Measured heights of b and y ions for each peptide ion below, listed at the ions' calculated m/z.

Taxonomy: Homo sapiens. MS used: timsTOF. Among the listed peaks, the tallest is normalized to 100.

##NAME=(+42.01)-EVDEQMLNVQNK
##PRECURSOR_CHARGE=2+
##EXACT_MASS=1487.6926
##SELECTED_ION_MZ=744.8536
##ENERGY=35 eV
261.156 , 56 (y2)
386.156 , 43 (b3)
389.214 , 46 (y3)
488.283 , 53 (y4)
515.198 , 26 (b4)
602.326 , 15 (y5)
643.257 , 61 (b5)
715.410 , 100 (y6)
774.297 , 48 (b6)
846.450 , 49 (y7)
887.382 , 22 (b7)
974.509 , 29 (y8)
1001.424 , 22 (b8)
1100.493 , 26 (b9)
1103.551 , 26 (y9)
1218.578 , 23 (y10)
$$$$

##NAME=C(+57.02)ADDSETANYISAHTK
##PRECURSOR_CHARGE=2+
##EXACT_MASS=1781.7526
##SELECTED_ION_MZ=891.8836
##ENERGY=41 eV
385.219 , 72 (y3)
456.257 , 98 (y4)
543.289 , 68 (y5)
549.161 , 62 (b5)
656.373 , 42 (y6)
933.479 , 100 (y8)
1004.516 , 49 (y9)
1105.564 , 32 (y10)
1127.395 , 32 (b10)
1240.479 , 35 (b11)
1436.665 , 42 (y13)
$$$$

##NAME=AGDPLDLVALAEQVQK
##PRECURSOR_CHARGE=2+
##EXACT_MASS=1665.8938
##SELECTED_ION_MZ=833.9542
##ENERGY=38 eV
244.093 , 6 (b3)
275.171 , 13 (y2)
341.146 , 8 (b4)
374.240 , 16 (y3)
454.230 , 23 (b5)
502.298 , 18 (y4)
569.257 , 66 (b6)
631.341 , 46 (y5)
682.341 , 69 (b7)
702.378 , 91 (y6)
781.409 , 100 (b8)
815.462 , 29 (y7)
852.446 , 45 (b9)
886.499 , 92 (y8)
965.530 , 24 (b10)
985.568 , 39 (y9)
1036.567 , 18 (b11)
1098.652 , 24 (y10)
1165.610 , 7 (b12)
1213.679 , 14 (y11)
1293.668 , 28 (b13)
1326.763 , 7 (y12)
1392.737 , 6 (b14)
1423.816 , 4 (y13)
$$$$